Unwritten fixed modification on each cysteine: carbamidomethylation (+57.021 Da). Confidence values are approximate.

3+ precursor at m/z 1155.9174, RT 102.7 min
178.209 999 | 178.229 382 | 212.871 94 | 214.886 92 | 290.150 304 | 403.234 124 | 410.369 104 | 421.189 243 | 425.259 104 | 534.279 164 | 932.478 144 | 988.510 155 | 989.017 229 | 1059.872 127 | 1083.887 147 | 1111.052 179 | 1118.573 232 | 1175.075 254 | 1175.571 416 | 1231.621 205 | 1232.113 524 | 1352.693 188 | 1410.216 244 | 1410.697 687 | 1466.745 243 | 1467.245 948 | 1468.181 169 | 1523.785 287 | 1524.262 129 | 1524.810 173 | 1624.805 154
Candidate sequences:
  AFAMIIDK[+114.0429]LEEDISSSMTNSTAASRPPVTLR	0.90
Modifications: a diglycine remnant of ubiquitin on K8
Formula: C147H245N41O51S2
Precursor error: +0.7 ppm
Intensity explained: 38%
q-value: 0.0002
Organism: Homo sapiens
Precursor neutral mass: 3464.730 Da
What each peak is: 988.510 y19++, 1175.075 y22++, 1231.621 y23++, 1352.693 y24++, 1410.216 y25++, 1466.745 y26++, 290.150 b3+, 421.189 b4+, 534.279 b5+, 989.017 y19++ iso1, 1175.571 y22++ iso1, 1232.113 y23++ iso1

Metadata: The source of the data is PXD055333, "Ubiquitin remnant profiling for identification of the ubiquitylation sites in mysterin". The sample originates from Homo sapiens. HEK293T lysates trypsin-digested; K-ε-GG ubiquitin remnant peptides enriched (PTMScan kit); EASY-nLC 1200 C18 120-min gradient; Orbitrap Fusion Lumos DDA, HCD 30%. Sample conditions: strain: HEK293T; material: cells; genotype: mysterin RING finger mutant (H4014N) overexpression; extract: K-ε-GG ubiquitin remnant peptide enrichment. Protease: trypsin. The mass spectrometer used was Orbitrap Fusion Lumos, with HCD as the fragmentation method.